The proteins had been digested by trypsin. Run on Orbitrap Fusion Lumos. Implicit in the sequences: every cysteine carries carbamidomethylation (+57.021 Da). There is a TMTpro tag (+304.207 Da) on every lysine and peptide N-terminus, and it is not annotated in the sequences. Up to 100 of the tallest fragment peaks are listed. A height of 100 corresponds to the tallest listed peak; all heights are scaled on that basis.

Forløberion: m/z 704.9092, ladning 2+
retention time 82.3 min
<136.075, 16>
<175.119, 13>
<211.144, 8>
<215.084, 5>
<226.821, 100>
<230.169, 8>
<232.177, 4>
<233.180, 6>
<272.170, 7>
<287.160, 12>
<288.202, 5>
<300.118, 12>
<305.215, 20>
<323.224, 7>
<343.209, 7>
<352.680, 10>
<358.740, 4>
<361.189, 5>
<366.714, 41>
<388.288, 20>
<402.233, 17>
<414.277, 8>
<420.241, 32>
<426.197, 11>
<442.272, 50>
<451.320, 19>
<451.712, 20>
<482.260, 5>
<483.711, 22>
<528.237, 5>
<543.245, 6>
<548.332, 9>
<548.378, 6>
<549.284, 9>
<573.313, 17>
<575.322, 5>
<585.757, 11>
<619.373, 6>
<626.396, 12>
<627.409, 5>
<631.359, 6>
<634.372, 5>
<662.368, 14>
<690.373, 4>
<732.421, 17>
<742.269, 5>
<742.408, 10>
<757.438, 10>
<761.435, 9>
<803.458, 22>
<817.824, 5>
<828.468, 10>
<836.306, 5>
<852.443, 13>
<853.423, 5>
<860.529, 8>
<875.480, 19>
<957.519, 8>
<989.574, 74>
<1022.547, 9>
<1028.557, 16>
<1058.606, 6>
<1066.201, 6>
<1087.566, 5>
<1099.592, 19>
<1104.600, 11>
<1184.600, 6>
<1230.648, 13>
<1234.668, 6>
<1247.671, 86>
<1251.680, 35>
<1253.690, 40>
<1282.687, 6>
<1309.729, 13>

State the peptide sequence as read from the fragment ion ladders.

From precursor m/z 704.9092 and charge 2+, the neutral mass comes to 1407.804 Da.

Reading from the C-terminal end, the y series starts at water plus a proton (19.018):
y1 175.119: +156.101 = R
y2 288.202: +113.083 = L/I
y? 860.529: +572.327 = a stretch of undetermined residues
y? 989.574: +129.045 = E
Taking the last y ion from MH+ leaves 419.24 = a mass that would fit D, after taking off the terminal +304.21

b ions: N-terminus first, starting mass one proton (1.007):
b1 420.241: +419.234 = a mass that would fit D, after taking off the terminal +304.21
b2 549.284: +129.043 = E
b3 662.368: +113.084 = L/I
b4 761.435: +99.067 = V
b5 875.480: +114.045 = N
b6 1022.547: +147.067 = F
The whole peptide (MH+ - H2O) lies 368.25 above the last b ion, matching a stretch of undetermined residues

From b 1022.547, y 288.202 and the neutral mass: 99.07 = V

From these steps alone: <419.234>ELVNFVLR. Mass does not tell L from I, so L stands for either.

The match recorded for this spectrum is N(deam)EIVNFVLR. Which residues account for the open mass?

419.234 Da is (tmtpro)-N(deam), whose residues add up to 419.234.
The peptide's calculated mass is 1407.805 Da.

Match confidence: 99%
Marked peaks:
y1 175.119
y2 288.202
intact tag 305.215
b1 420.241
b2 549.284
y5-NH3 631.359
a3 634.372
b3 662.368
b4 761.435
y7 860.529
b5 875.480
y8 989.574
b6 1022.547